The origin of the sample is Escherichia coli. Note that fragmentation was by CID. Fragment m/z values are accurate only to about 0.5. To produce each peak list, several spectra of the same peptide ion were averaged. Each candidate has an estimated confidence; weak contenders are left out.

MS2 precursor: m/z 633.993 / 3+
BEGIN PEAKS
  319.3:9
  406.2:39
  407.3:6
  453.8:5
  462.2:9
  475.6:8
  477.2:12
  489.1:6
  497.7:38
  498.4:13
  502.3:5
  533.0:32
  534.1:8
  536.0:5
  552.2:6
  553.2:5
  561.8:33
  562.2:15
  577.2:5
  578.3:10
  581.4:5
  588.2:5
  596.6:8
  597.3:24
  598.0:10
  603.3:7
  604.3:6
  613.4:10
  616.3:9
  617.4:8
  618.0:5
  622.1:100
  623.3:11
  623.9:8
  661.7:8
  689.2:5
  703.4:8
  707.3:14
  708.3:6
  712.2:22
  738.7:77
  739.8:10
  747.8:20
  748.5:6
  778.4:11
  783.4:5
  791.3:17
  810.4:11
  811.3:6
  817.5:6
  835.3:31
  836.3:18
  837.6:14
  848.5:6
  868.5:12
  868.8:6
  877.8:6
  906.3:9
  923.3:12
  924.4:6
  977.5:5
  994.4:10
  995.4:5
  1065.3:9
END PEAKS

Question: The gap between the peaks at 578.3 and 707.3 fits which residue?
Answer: For a gap of 129.0, the match is glutamate (E), with residue mass 129.0.

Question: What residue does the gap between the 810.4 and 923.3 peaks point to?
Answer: The two peaks differ by 112.9; this matches leucine or isoleucine (L/I), residue mass 113.1.

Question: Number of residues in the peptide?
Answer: Number of residues: 20.

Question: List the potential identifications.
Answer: NPEAIADVIAAGAETASTAK (0.99)

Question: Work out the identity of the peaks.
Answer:
| m/z | ion |
|---|---|
| 319.3 | y3 +TAK |
| 406.2 | y4 +S |
| 477.2 | y5 +A |
| 578.3 | y6 +T |
| 707.3 | y7 +E |
| 778.4 | y8 +A |
| 835.3 | y9 +G |
| 453.8 | y10(2+) +A |
| 977.5 | y11 +A |
| 810.4 | b8 |
| 923.3 | b9 +I |
| 994.4 | b10 +A |
| 497.7 | b10(2+) |
| 533.0 | b11(2+) +A |
| 561.8 | b12(2+) +G |
| 597.3 | b13(2+) +A |
| 712.2 | b15(2+) +ET |
| 747.8 | b16(2+) +A |
| 791.3 | b17(2+) +S |
| 689.2 | y7-H2O |
| 703.4 | b15-H2O(2+) |
| 738.7 | b16-H2O(2+) |
| 868.5 | b19-H2O(2+) |
| 906.3 | y10 or b9-NH3 |
| 407.3 | y4 M+1 |
| 708.3 | y7 M+1 |
| 811.3 | b8 M+1 |
| 836.3 | y9 M+1 |
| 924.4 | b9 M+1 |
| 995.4 | b10 M+1 |

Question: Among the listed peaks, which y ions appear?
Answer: y3, y4, y5, y6, y7, y8, y9, y10 and y11.

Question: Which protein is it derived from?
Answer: 2-hydroxy-3-oxopropionate reductase (garR, P0ABQ2), residues 32 to 51.

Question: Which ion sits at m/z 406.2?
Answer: m/z 406.2 corresponds to y4, i.e. the last 4 residues (STAK), charge 1+.

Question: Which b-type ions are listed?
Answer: b8, b9, b10, b11, b12, b13, b15, b16 and b17.